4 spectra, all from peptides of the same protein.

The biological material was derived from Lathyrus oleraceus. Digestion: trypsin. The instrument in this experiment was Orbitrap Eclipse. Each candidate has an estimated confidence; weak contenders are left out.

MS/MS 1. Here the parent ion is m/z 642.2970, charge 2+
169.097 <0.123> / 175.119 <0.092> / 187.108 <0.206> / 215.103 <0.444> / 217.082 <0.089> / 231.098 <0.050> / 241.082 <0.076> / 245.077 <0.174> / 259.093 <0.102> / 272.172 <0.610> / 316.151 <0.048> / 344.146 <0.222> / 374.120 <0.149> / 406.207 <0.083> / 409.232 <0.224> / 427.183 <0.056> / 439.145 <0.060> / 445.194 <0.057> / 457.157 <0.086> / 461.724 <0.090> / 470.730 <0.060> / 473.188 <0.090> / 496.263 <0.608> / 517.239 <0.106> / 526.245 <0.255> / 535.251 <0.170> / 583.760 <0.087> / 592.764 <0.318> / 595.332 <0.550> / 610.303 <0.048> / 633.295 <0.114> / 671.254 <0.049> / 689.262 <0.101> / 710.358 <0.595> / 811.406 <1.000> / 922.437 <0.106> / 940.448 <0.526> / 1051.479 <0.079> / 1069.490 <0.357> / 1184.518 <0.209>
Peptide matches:
#1 VDEETDVSHPR (near certain, 99%)
Peak labels:
169.097 <0.123> "n/a" / 175.119 <0.092> "y1" / 187.108 <0.206> "a2" / 215.103 <0.444> "b2" / 217.082 <0.089> "internal TD" / 231.098 <0.050> "internal ET" / 241.082 <0.076> "internal EE-18" / 245.077 <0.174> "internal DE" / 259.093 <0.102> "internal EE" / 272.172 <0.610> "y2" / 316.151 <0.048> "a3" / 344.146 <0.222> "b3" / 374.120 <0.149> "internal DEE" / 406.207 <0.083> "y7^2" / 409.232 <0.224> "y3" / 427.183 <0.056> "n/a" / 439.145 <0.060> "n/a" / 445.194 <0.057> "a4" / 457.157 <0.086> "n/a" / 461.724 <0.090> "y8-18^2" / 470.730 <0.060> "y8^2" / 473.188 <0.090> "b4" / 496.263 <0.608> "y4" / 517.239 <0.106> "n/a" / 526.245 <0.255> "y9-18^2" / 535.251 <0.170> "y9^2" / 583.760 <0.087> "y10-18^2" / 592.764 <0.318> "y10^2" / 595.332 <0.550> "y5" / 610.303 <0.048> "n/a" / 633.295 <0.114> "parent-18^2" / 671.254 <0.049> "b6-18" / 689.262 <0.101> "b6" / 710.358 <0.595> "y6" / 811.406 <1.000> "y7" / 922.437 <0.106> "y8-18" / 940.448 <0.526> "y8" / 1051.479 <0.079> "y9-18" / 1069.490 <0.357> "y9" / 1184.518 <0.209> "y10"

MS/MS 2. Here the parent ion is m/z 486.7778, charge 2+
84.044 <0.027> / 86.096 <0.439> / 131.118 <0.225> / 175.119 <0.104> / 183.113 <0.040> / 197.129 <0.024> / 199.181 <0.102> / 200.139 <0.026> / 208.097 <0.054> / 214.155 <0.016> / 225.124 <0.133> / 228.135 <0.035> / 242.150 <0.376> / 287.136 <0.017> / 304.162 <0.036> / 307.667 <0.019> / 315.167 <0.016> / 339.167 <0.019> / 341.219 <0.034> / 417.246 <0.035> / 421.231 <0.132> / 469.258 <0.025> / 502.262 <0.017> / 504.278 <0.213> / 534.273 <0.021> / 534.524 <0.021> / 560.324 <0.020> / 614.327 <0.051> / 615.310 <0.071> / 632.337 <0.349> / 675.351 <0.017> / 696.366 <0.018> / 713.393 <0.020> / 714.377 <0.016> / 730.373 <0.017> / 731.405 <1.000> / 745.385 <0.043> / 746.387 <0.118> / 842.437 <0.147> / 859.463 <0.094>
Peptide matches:
#1 LQVQSLER (near certain, 99%)
Peak labels:
84.044 <0.027> "Imm-E-18" / 86.096 <0.439> "Imm-L/I" / 131.118 <0.225> "n/a" / 175.119 <0.104> "y1" / 183.113 <0.040> "n/a" / 197.129 <0.024> "n/a" / 199.181 <0.102> "n/a" / 200.139 <0.026> "internal QV-28" / 208.097 <0.054> "n/a" / 214.155 <0.016> "a2" / 225.124 <0.133> "b2-17" / 228.135 <0.035> "internal QV" / 242.150 <0.376> "b2" / 287.136 <0.017> "y2-17" / 304.162 <0.036> "y2" / 307.667 <0.019> "y5-18^2" / 315.167 <0.016> "internal VQS" / 339.167 <0.019> "n/a" / 341.219 <0.034> "b3" / 417.246 <0.035> "y3" / 421.231 <0.132> "y7-18^2" / 469.258 <0.025> "n/a" / 502.262 <0.017> "n/a" / 504.278 <0.213> "y4" / 534.273 <0.021> "n/a" / 534.524 <0.021> "n/a" / 560.324 <0.020> "n/a" / 614.327 <0.051> "y5-18" / 615.310 <0.071> "y5-17" / 632.337 <0.349> "y5" / 675.351 <0.017> "n/a" / 696.366 <0.018> "n/a" / 713.393 <0.020> "y6-18" / 714.377 <0.016> "y6-17" / 730.373 <0.017> "n/a" / 731.405 <1.000> "y6" / 745.385 <0.043> "n/a" / 746.387 <0.118> "n/a" / 842.437 <0.147> "y7-17" / 859.463 <0.094> "y7"

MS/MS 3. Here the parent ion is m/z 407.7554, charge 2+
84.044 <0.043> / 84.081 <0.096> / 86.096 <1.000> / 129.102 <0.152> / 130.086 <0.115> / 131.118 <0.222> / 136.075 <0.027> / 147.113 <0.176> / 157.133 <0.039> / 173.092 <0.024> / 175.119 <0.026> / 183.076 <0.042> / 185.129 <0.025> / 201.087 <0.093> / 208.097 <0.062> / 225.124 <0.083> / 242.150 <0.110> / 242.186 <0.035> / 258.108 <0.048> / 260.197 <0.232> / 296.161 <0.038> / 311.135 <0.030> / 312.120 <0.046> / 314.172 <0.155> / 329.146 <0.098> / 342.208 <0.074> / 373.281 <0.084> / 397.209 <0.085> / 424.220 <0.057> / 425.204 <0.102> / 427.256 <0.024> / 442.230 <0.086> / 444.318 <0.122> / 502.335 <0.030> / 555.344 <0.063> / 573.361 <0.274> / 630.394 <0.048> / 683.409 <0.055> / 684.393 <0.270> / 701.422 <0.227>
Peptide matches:
#1 LQEALLK (near certain, 99%)
Peak labels:
84.044 <0.043> "Imm-E-18" / 84.081 <0.096> "Imm-K-17" / 86.096 <1.000> "Imm-L/I" / 129.102 <0.152> "y1-18" / 130.086 <0.115> "y1-17" / 131.118 <0.222> "n/a" / 136.075 <0.027> "n/a" / 147.113 <0.176> "y1" / 157.133 <0.039> "internal AL-28" / 173.092 <0.024> "internal EA-28" / 175.119 <0.026> "n/a" / 183.076 <0.042> "internal EA-18" / 185.129 <0.025> "internal AL" / 201.087 <0.093> "internal EA" / 208.097 <0.062> "n/a" / 225.124 <0.083> "b2-17" / 242.150 <0.110> "b2" / 242.186 <0.035> "y2-18" / 258.108 <0.048> "internal QE" / 260.197 <0.232> "y2" / 296.161 <0.038> "internal EAL-18" / 311.135 <0.030> "internal QEA-18" / 312.120 <0.046> "n/a" / 314.172 <0.155> "internal EAL" / 329.146 <0.098> "internal QEA" / 342.208 <0.074> "y6-18^2" / 373.281 <0.084> "y3" / 397.209 <0.085> "n/a" / 424.220 <0.057> "b4-18" / 425.204 <0.102> "b4-17" / 427.256 <0.024> "internal EALL" / 442.230 <0.086> "b4" / 444.318 <0.122> "y4" / 502.335 <0.030> "n/a" / 555.344 <0.063> "n/a" / 573.361 <0.274> "y5" / 630.394 <0.048> "n/a" / 683.409 <0.055> "y6-18" / 684.393 <0.270> "y6-17" / 701.422 <0.227> "y6"

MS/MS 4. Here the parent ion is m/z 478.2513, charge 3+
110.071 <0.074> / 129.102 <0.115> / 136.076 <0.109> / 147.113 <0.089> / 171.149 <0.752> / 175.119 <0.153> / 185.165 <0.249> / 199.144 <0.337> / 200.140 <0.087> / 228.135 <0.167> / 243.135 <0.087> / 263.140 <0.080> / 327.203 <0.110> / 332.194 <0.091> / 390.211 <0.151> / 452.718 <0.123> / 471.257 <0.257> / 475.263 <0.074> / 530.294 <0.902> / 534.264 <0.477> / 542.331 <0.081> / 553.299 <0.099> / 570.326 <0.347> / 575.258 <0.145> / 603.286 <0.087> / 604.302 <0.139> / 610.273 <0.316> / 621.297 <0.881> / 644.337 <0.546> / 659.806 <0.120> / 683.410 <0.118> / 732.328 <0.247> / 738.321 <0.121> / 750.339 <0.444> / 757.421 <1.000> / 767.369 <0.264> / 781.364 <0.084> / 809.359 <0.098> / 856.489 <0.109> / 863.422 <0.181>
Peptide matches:
#1 DKNLVLESGSSQR (near certain, 99%)
Peak labels:
110.071 <0.074> "n/a" / 129.102 <0.115> "n/a" / 136.076 <0.109> "n/a" / 147.113 <0.089> "n/a" / 171.149 <0.752> "n/a" / 175.119 <0.153> "y1" / 185.165 <0.249> "n/a" / 199.144 <0.337> "n/a" / 200.140 <0.087> "n/a" / 228.135 <0.167> "n/a" / 243.135 <0.087> "n/a" / 263.140 <0.080> "n/a" / 327.203 <0.110> "internal NLV" / 332.194 <0.091> "n/a" / 390.211 <0.151> "y3" / 452.718 <0.123> "n/a" / 471.257 <0.257> "b4" / 475.263 <0.074> "n/a" / 530.294 <0.902> "n/a" / 534.264 <0.477> "y5" / 542.331 <0.081> "a5" / 553.299 <0.099> "b5-17" / 570.326 <0.347> "b5" / 575.258 <0.145> "n/a" / 603.286 <0.087> "y6-18" / 604.302 <0.139> "n/a" / 610.273 <0.316> "n/a" / 621.297 <0.881> "y6" / 644.337 <0.546> "n/a" / 659.806 <0.120> "n/a" / 683.410 <0.118> "b6" / 732.328 <0.247> "y7-18" / 738.321 <0.121> "n/a" / 750.339 <0.444> "y7" / 757.421 <1.000> "n/a" / 767.369 <0.264> "n/a" / 781.364 <0.084> "n/a" / 809.359 <0.098> "n/a" / 856.489 <0.109> "n/a" / 863.422 <0.181> "y8"
Apparently also in the isolation window: VVINPTNAK [z=2] - y1 147.113, b2 199.144, y3 332.194, y5 530.294, y6 644.337, y7 757.421, y8 856.489

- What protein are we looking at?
  Peptidoglycan binding-like domain-containing protein (KIW84_063795, A0A9D4WB05, Pisum sativum).

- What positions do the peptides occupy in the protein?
  LQVQSLER (92-99), DKNLVLESGSSQR (127-139), LQEALLK (190-196), VDEETDVSHPR (291-301).

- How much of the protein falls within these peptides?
  The sequence coverage is 39 of 390 residues, equal to 10%.